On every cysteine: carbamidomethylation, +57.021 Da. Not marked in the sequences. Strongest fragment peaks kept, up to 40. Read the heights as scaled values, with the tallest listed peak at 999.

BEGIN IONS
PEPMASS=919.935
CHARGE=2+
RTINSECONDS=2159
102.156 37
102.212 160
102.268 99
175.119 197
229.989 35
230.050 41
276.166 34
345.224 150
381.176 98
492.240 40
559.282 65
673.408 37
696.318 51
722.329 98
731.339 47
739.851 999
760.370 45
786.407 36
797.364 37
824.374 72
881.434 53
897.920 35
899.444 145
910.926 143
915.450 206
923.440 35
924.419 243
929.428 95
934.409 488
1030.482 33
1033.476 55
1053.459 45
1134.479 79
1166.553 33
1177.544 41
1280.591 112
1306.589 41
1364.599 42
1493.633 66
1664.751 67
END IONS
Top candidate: AFTGREFDELNPSAQ(deam)R, probability 0.95
Mods: deamidation on Q15 | Calculated monoisotopic mass: 1837.8595 Da | Explained intensity: 30% | Species: Homo sapiens | Measured neutral mass: 1837.855 Da
Interpreted peaks: 175.119 -> y1; 559.282 -> y5; 786.407 -> y7; 915.450 -> y8; 1030.482 -> y9; 1177.544 -> y10; 1306.589 -> y11; 924.419 -> b8; 1053.459 -> b9; 1166.553 -> b10; 1280.591 -> b11; 1664.751 -> b15; 824.374 -> b15-NH3++; 910.926 -> precursor-H2O++

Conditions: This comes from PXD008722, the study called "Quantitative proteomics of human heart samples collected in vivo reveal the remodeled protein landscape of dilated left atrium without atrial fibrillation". The sample was sourced from Homo sapiens. Conditions of this sample: material: right atrium biopsy; clinical group: mitral valve regurgitation; fraction: 9. The protein sample was treated with trypsin for digestion. Acquisition details: instrument Q Exactive, fragmentation HCD.